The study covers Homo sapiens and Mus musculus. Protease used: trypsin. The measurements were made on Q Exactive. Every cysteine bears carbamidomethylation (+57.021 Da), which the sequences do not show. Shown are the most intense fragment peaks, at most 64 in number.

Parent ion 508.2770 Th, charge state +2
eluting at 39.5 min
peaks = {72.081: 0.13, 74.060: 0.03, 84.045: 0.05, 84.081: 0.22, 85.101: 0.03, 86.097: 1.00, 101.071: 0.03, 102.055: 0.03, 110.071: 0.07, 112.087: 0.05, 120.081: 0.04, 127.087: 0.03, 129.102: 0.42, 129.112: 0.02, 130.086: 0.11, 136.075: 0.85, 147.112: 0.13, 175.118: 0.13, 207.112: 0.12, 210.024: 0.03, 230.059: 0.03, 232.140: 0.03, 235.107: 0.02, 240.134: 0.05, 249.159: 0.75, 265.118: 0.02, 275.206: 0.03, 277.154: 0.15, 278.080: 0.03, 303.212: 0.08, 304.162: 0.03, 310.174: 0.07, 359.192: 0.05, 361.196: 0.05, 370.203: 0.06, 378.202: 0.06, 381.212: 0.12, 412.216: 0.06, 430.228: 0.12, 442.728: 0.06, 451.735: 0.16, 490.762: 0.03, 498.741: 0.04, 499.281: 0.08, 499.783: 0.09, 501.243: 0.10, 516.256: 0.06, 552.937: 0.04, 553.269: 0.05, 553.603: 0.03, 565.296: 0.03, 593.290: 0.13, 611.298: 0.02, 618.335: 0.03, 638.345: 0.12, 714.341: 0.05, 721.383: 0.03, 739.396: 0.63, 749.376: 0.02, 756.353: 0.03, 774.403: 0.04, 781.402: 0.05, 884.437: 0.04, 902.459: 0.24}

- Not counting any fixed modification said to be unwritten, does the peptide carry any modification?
  No, there is none to report.

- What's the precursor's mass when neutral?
  1014.539 Da [(m/z − 1.00728) × 2].

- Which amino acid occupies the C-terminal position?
  It is lysine (K).

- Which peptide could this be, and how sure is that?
  LYTEKAYK [very high, 99%]

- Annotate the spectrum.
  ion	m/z
imm. T	74.060
imm. E-H2O	84.045
imm. K-NH3	84.081
imm. L/I	86.097
imm. E	102.055
y1-H2O	129.102
y1-NH3	130.086
imm. Y	136.075
y1	147.112
internal AY-CO	207.112
internal AY	235.107
a2	249.159
internal YT	265.118
b2	277.154
y2	310.174
internal TEK	359.192
y6-H2O++	361.196
y6++	370.203
b3	378.202
y3	381.212
internal TEKA	430.228
y7-H2O++	442.728
y7++	451.735
y5	638.345
y6-H2O	721.383
y6	739.396
y7	902.459

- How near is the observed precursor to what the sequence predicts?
  That is an error of +0.8 ppm, since the calculated m/z is 508.2766.

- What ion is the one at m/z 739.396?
  The identity of the m/z 739.396 peak is y6: the last 6 residues (TEKAYK), charge 1+.

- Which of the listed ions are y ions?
  y1, y2, y3, y5, y6 and y7.